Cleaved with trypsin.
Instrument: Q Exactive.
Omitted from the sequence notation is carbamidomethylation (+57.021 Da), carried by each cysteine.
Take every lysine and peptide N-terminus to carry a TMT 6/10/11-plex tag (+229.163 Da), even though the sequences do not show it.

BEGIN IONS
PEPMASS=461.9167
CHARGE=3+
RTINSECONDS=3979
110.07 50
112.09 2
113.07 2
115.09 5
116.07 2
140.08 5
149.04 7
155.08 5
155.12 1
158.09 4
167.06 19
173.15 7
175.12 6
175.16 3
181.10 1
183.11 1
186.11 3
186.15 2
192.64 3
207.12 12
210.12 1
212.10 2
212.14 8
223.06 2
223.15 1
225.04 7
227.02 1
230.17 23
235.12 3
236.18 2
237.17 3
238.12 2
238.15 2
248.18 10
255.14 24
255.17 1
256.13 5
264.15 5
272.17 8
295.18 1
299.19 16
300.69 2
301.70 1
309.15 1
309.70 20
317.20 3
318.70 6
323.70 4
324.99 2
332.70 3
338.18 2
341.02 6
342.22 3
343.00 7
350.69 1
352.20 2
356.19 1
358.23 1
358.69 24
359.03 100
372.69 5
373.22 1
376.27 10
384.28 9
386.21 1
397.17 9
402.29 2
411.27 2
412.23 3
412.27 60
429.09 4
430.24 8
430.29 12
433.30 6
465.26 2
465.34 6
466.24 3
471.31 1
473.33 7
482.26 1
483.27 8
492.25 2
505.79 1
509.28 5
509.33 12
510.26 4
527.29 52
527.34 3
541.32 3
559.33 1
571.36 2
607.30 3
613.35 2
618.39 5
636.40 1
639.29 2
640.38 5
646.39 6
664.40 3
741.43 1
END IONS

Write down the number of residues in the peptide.
Residue count: 10.

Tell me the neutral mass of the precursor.
1382.728 Da [(m/z − 1.00728) × 3].

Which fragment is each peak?
y1 175.12, y2 272.17, y3 373.22, y4 430.24, y5 527.29, y5++ 264.15, y6 640.38, b1 397.17, b3 607.30, b4++ 372.69, y1-NH3 158.09, y2-NH3 255.14, y3-NH3 356.19, y4-H2O 412.23, y5-H2O 509.28, b2-H3PO4 412.27, b3-H3PO4 509.33, b4-H3PO4 646.39, b4-H3PO4++ 323.70, a2 482.26, int(PGT-H2O) 238.12, int(PGT) 256.13, immonium H 110.07, immonium R-NH3 112.09, tag ion 230.17

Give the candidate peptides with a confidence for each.
1. S(+79.97)LPHLPGTPR - high, 99%

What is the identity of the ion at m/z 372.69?
Identity of m/z 372.69: b4++ - the first 4 residues (SLPH), charge 2+.